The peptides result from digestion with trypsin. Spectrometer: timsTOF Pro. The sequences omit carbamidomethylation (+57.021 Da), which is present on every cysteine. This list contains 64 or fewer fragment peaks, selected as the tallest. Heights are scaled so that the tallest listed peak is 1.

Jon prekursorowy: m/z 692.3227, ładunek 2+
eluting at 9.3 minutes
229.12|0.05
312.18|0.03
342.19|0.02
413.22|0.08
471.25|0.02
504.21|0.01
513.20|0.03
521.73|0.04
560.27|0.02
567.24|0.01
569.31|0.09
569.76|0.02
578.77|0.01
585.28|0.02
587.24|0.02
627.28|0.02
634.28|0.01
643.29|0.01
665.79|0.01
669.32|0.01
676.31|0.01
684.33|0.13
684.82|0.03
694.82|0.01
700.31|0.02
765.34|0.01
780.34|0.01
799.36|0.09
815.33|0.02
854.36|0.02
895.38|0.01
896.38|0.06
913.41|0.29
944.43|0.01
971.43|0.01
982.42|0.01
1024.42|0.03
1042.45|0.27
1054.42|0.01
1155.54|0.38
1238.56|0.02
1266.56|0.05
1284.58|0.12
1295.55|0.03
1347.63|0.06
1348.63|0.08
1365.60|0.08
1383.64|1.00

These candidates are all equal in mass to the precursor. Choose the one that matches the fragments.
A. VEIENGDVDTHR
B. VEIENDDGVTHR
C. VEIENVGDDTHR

Answer: B

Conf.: almost certain, 99%
Peaks accounted for:
m/z 229.12: b2
m/z 312.18: y2
m/z 413.22: y3
m/z 471.25: b4
m/z 521.73: y9^2
m/z 569.31: y5
m/z 569.76: y10-17^2
m/z 585.28: b5
m/z 634.28: y11-17^2
m/z 684.33: y6
m/z 700.31: b6
m/z 799.36: y7
m/z 815.33: b7
m/z 895.38: y8-18
m/z 896.38: y8-17
m/z 913.41: y8
m/z 971.43: b9
m/z 1042.45: y9
m/z 1155.54: y10
m/z 1266.56: y11-18
m/z 1284.58: y11
m/z 1383.64: precursor